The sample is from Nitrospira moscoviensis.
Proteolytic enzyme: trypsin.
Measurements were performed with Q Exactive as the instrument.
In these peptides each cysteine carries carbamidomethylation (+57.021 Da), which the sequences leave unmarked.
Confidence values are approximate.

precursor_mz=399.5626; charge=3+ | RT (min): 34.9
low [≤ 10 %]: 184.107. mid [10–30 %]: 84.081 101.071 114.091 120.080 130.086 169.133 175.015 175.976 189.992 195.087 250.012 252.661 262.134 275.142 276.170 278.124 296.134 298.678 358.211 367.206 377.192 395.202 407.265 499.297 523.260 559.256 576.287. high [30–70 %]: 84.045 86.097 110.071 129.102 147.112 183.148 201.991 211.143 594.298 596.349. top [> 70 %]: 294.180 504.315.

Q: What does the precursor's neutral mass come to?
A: Mass (neutral) 1195.666 Da, computed as (m/z − 1.00728) × 3.

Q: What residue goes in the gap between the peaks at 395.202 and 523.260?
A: For a gap of 128.058, the match is glutamine (Q), with residue mass 128.059.

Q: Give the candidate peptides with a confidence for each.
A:
1. GHTVQAVPIFK (confidence 0.99)

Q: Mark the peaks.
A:
  147.112 y1
  294.180 y2
  407.265 y3
  504.315 y4
  252.661 y4++
  195.087 b2
  296.134 b3
  395.202 b4
  523.260 b5
  262.134 b5++
  594.298 b6
  129.102 y1-H2O
  130.086 y1-NH3
  276.170 y2-H2O
  278.124 b3-H2O
  377.192 b4-H2O
  576.287 b6-H2O
  367.206 a4
  183.148 internal-PI-CO
  211.143 internal-PI
  358.211 internal-PIF
  84.045 Q-NH3 immonium
  84.081 K-NH3 immonium
  86.097 L/I immonium
  101.071 Q immonium
  110.071 H immonium
  120.080 F immonium